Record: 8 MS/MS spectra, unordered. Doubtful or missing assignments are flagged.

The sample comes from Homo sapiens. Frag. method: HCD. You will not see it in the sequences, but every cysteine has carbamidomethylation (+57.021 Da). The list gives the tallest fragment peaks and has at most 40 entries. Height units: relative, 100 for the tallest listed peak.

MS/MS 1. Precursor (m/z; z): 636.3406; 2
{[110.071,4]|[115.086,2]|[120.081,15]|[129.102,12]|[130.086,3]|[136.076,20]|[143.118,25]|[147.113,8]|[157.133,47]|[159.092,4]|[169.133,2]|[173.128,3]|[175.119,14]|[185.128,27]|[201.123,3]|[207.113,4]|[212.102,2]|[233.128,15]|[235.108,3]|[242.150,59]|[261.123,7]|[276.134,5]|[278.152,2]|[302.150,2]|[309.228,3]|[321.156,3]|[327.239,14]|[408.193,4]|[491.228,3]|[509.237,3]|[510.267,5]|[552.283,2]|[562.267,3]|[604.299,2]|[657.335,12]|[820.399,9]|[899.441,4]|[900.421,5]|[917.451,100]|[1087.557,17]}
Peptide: AIGIPYFTAYR
Match confidence: high, 99%
Elemental formula: C62H90N14O15
Error: -3.4 ppm
Intensity explained: 78%
Backbone bonds with an ion: 7 of 10
Species: Homo sapiens
Fragment annotation: 175.119 y1, 510.267 y4, 657.335 y5, 820.399 y6, 917.451 y7, 1087.557 y9, 185.128 b2, 242.150 b3, 321.156 y2-NH3, 899.441 y7-H2O, 900.421 y7-NH3, 157.133 a2, 207.113 int AY-CO, 233.128 int PY-CO, 235.108 int AY, 261.123 int PY, 408.193 int PYF, 509.237 int PYFT, 120.081 Imm-F, 136.076 Imm-Y

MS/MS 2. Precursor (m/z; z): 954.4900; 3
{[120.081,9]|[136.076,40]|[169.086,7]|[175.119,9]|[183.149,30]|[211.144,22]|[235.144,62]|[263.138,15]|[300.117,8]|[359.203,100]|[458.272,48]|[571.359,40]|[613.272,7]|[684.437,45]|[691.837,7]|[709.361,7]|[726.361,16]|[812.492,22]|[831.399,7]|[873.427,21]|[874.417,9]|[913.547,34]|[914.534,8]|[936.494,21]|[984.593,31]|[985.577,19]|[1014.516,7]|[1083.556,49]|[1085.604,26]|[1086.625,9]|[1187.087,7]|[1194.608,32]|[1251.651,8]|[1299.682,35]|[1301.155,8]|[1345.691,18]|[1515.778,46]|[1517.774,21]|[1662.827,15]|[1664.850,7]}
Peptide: YVPLPTYHNLFPDSMTATQLLVPSR via the M+1 peak
Match confidence: fairly high, 85%
Lower-ranked matches: YVPLPTYHN(deam)LFPDSMTATQLLVPSR [very low, 5%]
Elemental formula: C132H202N32O37S
Intensity explained: 77%
Backbone bonds with an ion: 12 of 24
Species: Homo sapiens
Fragment annotation, assuming the first: 175.119 y1, 359.203 y3, 458.272 y4, 571.359 y5, 684.437 y6, 812.492 y7, 913.547 y8, 984.593 y9, 1515.778 y14, 1662.827 y15, 1194.608 y21++, 1299.682 y23++, 263.138 b2, 1345.691 b11, 1251.651 b22++, 936.494 y17-H2O++, 235.144 a2, 183.149 int PL-CO, 211.144 int PL, 300.117 int PDS, 613.272 int PTYHN, 709.361 int PLPTYH, 726.361 int PTYHNL, 120.081 Imm-F, 136.076 Imm-Y

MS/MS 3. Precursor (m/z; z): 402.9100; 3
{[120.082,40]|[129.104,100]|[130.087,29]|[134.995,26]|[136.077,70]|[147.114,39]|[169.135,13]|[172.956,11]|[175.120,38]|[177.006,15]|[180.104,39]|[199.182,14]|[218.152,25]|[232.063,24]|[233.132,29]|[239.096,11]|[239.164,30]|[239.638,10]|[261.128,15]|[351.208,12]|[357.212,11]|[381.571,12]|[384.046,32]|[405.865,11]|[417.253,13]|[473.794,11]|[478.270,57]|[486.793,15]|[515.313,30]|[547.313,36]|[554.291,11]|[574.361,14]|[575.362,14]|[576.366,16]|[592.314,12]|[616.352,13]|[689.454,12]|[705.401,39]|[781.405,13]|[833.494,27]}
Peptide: LLFMAVKWAK
Match confidence: low, 60%
Fragment annotation: 147.114 y1, 218.152 y2, 547.313 y9++, 129.104 y1-H2O, 130.087 y1-NH3, 199.182 a2, 120.082 Imm-F

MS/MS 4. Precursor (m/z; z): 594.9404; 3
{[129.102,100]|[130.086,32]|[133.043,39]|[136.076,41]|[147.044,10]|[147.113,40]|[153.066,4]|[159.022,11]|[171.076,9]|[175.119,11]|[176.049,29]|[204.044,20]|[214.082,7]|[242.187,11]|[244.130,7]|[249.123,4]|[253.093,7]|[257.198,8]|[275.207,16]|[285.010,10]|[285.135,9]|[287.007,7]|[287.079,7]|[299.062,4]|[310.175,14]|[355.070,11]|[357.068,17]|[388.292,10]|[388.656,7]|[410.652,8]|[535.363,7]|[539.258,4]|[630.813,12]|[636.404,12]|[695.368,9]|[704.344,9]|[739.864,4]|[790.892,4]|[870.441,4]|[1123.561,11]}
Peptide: (carb)-CTAFHDNEETFLKK
Match confidence: high, 99%
Elemental formula: C77H115N21O26S
Error: -2.8 ppm
Intensity explained: 61%
Backbone bonds with an ion: 10 of 13
Species: Homo sapiens
Fragment annotation: 147.113 y1, 275.207 y2, 388.292 y3, 535.363 y4, 636.404 y5, 1123.561 y9, 630.813 y10++, 704.344 y11++, 739.864 y12++, 204.044 b1, 129.102 y1-H2O, 130.086 y1-NH3, 257.198 y2-H2O, 287.079 b2-H2O, 176.049 a1, 133.043 Imm-C(cam)

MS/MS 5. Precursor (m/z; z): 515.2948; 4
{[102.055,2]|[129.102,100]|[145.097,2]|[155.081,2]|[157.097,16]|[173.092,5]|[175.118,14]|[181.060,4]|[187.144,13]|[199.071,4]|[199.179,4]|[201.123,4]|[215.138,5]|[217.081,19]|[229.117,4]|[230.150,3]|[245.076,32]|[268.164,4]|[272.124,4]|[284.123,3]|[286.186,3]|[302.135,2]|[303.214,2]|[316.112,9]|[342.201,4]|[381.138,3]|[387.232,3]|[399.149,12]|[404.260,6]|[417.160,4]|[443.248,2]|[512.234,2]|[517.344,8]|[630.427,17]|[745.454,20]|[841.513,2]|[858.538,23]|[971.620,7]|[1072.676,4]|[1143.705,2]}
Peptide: (carb)-IMVKGVDEATIIDILTKR
Match confidence: high, 99%
Elemental formula: C90H160N24O28S
Error: -2.6 ppm
Intensity explained: 92%
Backbone bonds with an ion: 11 of 17
Species: Homo sapiens
Fragment annotation: 175.118 y1, 303.214 y2, 404.260 y3, 517.344 y4, 630.427 y5, 745.454 y6, 858.538 y7, 971.620 y8, 1072.676 y9, 1143.705 y10, 157.097 b1, 286.186 y2-NH3, 387.232 y3-NH3, 841.513 y7-NH3, 129.102 a1, 145.097 int AT-CO, 155.081 int AT-H2O, 173.092 int AT, 187.144 int TI-CO, 201.123 int ID-CO, 215.138 int TI, 217.081 int DE-CO, 229.117 int ID, 230.150 int TK, 245.076 int DE, 272.124 int GVD, 284.123 int EAT-H2O, 302.135 int EAT, 316.112 int DEA, 342.201 int IID, 417.160 int DEAT, 443.248 int TIID, 102.055 Imm-E

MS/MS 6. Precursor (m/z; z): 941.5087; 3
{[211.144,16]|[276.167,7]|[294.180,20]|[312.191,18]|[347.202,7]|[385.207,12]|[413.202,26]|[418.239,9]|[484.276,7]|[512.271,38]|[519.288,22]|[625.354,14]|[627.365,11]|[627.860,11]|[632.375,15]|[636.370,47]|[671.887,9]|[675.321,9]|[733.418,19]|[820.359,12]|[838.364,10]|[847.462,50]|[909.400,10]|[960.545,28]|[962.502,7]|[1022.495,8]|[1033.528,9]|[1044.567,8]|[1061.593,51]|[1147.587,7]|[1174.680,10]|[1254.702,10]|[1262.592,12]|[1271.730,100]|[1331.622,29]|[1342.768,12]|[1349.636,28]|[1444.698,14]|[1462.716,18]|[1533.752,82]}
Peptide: QSTLVIAEHANDSLAPITLNTITAATR via the M+1 peak
Match confidence: medium, 65%
Lower-ranked matches: Q(deam)STLVIAEHANDSLAPITLNTITAATR [very low, 25%]
Species: Homo sapiens
Fragment annotation, assuming the first: 276.167 y2, 347.202 y3, 418.239 y4, 519.288 y5, 632.375 y6, 733.418 y7, 847.462 y8, 960.545 y9, 1061.593 y10, 1174.680 y11, 1271.730 y12, 636.370 y12++, 1342.768 y13, 671.887 y13++, 1044.567 y10-NH3, 1254.702 y12-NH3, 627.365 y12-H2O++, 627.860 y12-NH3++, 413.202 b4-NH3, 512.271 b5-NH3, 625.354 b6-NH3, 962.502 b9-NH3, 1033.528 b10-NH3, 1262.592 b12-NH3, 1349.636 b13-NH3, 675.321 b13-NH3++, 1462.716 b14-NH3, 1533.752 b15-NH3, 211.144 int PI, 294.180 int PIT-H2O, 312.191 int PIT

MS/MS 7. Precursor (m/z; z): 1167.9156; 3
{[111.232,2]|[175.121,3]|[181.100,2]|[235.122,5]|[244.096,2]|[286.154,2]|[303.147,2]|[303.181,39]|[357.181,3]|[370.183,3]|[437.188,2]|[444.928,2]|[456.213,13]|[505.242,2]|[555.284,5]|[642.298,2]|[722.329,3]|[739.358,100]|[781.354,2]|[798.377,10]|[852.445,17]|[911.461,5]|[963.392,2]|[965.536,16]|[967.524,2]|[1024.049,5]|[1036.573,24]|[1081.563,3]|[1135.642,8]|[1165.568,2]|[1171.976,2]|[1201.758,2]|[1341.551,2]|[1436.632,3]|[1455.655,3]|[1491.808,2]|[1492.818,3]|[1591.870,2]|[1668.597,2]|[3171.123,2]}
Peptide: SITCLTCQGTGYIPTEQVN(deam)ELVALIPHSDQR
Match confidence: medium, 75%
Lower-ranked matches: SITCLTCQGTGYIPTEQ(deam)VNELVALIPHSDQR [very low, 10%]
Species: Homo sapiens
Fragment annotation, assuming the first: 175.121 y1, 303.181 y2, 505.242 y4, 642.298 y5, 739.358 y6, 370.183 y6++, 852.445 y7, 965.536 y8, 1036.573 y9, 1135.642 y10, 1492.818 y13, 1591.870 y14, 1024.049 y18++, 1455.655 b13, 286.154 y2-NH3, 722.329 y6-NH3, 235.122 int PH, 244.096 int DQ, 357.181 int EQV, 456.213 int PTEQ, 555.284 int PTEQV

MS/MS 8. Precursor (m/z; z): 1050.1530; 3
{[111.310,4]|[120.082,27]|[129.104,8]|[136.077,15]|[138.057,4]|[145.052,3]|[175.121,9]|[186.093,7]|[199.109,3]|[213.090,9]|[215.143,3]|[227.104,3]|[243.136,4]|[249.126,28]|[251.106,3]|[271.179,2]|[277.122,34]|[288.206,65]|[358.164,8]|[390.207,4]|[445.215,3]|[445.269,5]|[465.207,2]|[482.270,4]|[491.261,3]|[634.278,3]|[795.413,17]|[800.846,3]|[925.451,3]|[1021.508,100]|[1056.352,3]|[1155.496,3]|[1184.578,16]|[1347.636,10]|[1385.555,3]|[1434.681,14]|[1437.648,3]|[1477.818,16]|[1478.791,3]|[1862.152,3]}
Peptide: (carb)-CKVQRGDENDIRSISYYPESASFDLR
Match confidence: fairly high, 90%
Elemental formula: C133H206N40O47S
Error: -9.8 ppm
Intensity explained: 62%
Backbone bonds with an ion: 7 of 25
Species: Homo sapiens
Fragment annotation: 175.121 y1, 288.206 y2, 795.413 y7, 1021.508 y9, 1184.578 y10, 1347.636 y11, 1434.681 y12, 271.179 y2-NH3, 199.109 int PE-CO, 227.104 int PE, 251.106 int SY, 120.082 Imm-F, 136.077 Imm-Y